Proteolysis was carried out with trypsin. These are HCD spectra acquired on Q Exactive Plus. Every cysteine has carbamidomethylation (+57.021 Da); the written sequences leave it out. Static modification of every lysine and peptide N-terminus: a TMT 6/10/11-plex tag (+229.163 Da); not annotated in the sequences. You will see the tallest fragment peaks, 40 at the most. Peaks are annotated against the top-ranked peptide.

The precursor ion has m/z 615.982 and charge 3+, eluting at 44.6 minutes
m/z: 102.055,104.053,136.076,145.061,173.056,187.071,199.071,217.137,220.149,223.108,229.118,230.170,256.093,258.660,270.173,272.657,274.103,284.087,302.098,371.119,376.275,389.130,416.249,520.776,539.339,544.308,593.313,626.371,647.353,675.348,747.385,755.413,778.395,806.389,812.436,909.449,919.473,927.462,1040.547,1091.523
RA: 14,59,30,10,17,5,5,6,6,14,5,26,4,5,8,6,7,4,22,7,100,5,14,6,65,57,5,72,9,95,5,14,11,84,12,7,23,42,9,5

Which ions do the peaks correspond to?
376.275: y1 +K, 539.339: y2 +Y, 270.173: y2++, 626.371: y3 +S, 755.413: y4 +E, 812.436: y5 +G, 927.462: y6 +N(deam), 1040.547: y7 +I, 520.776: y7++, 416.249: b1 +W, 544.308: b2 +Q, 675.348: b3 +M, 806.389: b4 +M, 919.473: b5 +I, 1091.523: b7 +N(deam)G, 909.449: y6-H2O, 647.353: a3, 778.395: a4, 145.061: internal-N(deam)G-CO, 173.056: internal-N(deam)G, 187.071: internal-GE, 229.118: internal-IN(deam), 256.093: internal-GES-H2O, 274.103: internal-GES, 284.087: internal-N(deam)GE-H2O, 302.098: internal-N(deam)GE, 389.130: internal-N(deam)GES, 102.055: imm E, 104.053: imm M, 136.076: imm Y, 230.170: cleaved tag

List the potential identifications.
WQMMIN(deam)GESYK (prob. 99%)

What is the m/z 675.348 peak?
m/z 675.348, ion b3, the first 3 residues (WQM), charge 1+.

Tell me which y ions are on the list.
y1, y2, y3, y4, y5, y6 and y7.

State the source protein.
Adenylyl-sulfate reductase subunit alpha (DQK91_00230, A0A6P1ZPA3), residues 161 to 171.

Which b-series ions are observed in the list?
b1, b2, b3, b4, b5 and b7.